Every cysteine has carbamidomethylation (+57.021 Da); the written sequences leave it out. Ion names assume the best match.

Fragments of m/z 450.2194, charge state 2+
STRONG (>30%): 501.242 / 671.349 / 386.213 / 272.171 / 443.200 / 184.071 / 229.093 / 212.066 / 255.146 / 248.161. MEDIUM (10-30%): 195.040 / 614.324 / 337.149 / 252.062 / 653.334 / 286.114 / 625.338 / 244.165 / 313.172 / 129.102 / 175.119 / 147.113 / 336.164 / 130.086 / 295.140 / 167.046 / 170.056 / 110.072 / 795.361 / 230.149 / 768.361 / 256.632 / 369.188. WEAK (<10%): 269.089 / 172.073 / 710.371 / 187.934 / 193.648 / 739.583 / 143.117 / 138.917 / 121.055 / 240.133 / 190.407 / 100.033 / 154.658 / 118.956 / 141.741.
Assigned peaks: NG internal 172.073; y1 175.119; b2-NH3 212.066; b2 229.093; y2-NH3 255.146; b3-NH3 269.089; y2 272.171; b3 286.114; y3-NH3 369.188; y3 386.213; y4 501.242; y5 614.324; y6-H2O 653.334; y6 671.349; y7-NH3 768.361
Leading candidate: NNGIDNPR (confidence 99%)
Mods: none | Formula: C35H58N14O14 | Monoisotopic mass: 898.4257 Da | Mass error: -1.6 ppm | Bonds covered: 6 of 7 | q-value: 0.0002 | Source protein: Uncharacterized protein isoform X1 (LOC106581124, A0ABM3DIW4) | Protein's organism: Salmo salar | Residues whose order the peaks leave open: none

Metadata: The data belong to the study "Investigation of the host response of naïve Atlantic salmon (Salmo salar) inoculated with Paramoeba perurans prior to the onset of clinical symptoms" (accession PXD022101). The sample was obtained from Salmo salar. Conditions of this sample: material: blood serum. Digestion was done with trypsin. Measured on Q Exactive (HCD).